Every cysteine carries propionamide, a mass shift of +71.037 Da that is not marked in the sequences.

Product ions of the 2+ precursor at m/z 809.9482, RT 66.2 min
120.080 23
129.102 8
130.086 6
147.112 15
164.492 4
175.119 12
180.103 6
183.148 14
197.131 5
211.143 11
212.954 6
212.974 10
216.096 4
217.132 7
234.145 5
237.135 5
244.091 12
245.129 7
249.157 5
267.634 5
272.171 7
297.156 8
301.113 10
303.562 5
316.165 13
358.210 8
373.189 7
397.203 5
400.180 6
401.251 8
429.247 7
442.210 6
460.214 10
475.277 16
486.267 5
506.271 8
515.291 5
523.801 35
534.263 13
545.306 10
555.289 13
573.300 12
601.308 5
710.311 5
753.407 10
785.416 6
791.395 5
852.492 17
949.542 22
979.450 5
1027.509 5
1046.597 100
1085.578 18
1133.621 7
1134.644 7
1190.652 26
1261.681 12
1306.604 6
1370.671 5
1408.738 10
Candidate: LPFAGSPPPGPELALR (0.99)
Mods: none
Monoisotopic mass: 1617.8879 Da
Bonds covered: 9 of 15
Order not fixed by the main ion series: P9-L15
Identified fragments: 120.08 = F immonium | 175.12 = y(1) | 183.15 = a(2) | 211.14 = b(2) | 216.10 = AGS internal | 217.13 = PF-CO internal | 245.13 = PF internal | 316.17 = PFA internal | 358.21 = b(3) | 401.25 = a(4) | 429.25 = b(4) | 460.21 = PFAGS internal | 475.28 = y(9)++ | 486.27 = b(5) | 515.29 = y(10)-NH3++ | 523.80 = y(10)++ | 545.31 = a(6) | 555.29 = b(6)-H2O | 573.30 = b(6) | 753.41 = y(15)++ | 852.49 = y(8) | 949.54 = y(9) | 1046.60 = y(10) | 1133.62 = y(11) | 1190.65 = y(12) | 1261.68 = y(13) | 1408.74 = y(14)

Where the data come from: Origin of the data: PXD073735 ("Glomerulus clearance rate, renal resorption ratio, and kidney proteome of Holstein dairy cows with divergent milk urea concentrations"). The sample was prepared from Bos taurus. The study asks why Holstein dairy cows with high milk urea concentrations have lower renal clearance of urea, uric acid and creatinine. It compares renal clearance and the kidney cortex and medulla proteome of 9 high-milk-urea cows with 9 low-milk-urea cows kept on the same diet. Experimental condition: strain: German Holstein; material: kidney cortex and medulla; medium: total mixed ration, 15% crude protein. Digestion enzyme: trypsin. Note that the instrument was Q Exactive HF.